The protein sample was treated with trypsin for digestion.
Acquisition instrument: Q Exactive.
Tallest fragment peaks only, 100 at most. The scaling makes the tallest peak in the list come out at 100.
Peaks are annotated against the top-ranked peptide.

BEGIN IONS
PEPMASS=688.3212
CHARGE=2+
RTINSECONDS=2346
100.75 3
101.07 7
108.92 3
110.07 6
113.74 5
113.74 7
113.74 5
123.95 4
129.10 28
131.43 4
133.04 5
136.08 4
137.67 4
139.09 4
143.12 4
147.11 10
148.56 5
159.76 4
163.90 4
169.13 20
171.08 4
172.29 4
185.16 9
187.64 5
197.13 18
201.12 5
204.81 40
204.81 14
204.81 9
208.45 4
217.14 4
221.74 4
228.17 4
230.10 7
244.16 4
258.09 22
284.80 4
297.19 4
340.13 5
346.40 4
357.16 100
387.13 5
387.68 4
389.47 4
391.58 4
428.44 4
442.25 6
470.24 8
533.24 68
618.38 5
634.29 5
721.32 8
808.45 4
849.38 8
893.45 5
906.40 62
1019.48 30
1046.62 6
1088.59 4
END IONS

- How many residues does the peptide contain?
  Length: 13 residues.

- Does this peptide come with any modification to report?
  Modified: yes (carbamidomethylation on C1 and carbamidomethylation on C11).

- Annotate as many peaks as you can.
  y1-18	129.10
a1	133.04
y1	147.11
internal PV-28	169.13
internal PV	197.13
a2	230.10
b2	258.09
b3	357.16
internal PC[Carbamidomethyl]E	387.13
y7-18^2+	387.68
a4	442.25
b4	470.24
y4	533.24
y5	634.29
y6	721.32
y8	849.38
y9	906.40
y10	1019.48

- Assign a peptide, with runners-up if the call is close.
  C[Carbamidomethyl]PVIGGASTPC[Carbamidomethyl]EK
Match confidence: 99%